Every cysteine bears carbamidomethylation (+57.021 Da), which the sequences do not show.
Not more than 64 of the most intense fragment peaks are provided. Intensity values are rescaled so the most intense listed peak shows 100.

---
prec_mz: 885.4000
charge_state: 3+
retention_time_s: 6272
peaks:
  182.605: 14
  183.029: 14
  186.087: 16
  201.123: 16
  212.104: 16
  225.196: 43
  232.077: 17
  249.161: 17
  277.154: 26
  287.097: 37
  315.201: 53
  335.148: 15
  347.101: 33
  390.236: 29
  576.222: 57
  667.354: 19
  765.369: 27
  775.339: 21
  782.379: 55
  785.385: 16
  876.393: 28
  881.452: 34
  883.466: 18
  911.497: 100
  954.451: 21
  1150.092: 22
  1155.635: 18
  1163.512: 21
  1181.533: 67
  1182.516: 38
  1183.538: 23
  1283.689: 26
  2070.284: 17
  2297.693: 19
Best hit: (+26.02)-LLNNWDVCADM(+15.99)VGTFTDTEDPAK
Est. probability: 40%
Also possible: none found
Neutral mass: 2653.178 Da
Matched peaks: 315.201 [y3] | 775.339 [y7] | 876.393 [y8] | 1181.533 [y11] | 667.354 [b5] | 782.379 [b6] | 881.452 [b7] | 201.123 [y2-NH3] | 1163.512 [y11-H2O] | 225.196 [a2] | 347.101 [CAD internal]

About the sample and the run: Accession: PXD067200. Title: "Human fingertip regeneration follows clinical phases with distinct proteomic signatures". This sample is of Homo sapiens origin. Digestion of the proteins employed trypsin. Data acquired on Q Exactive HF.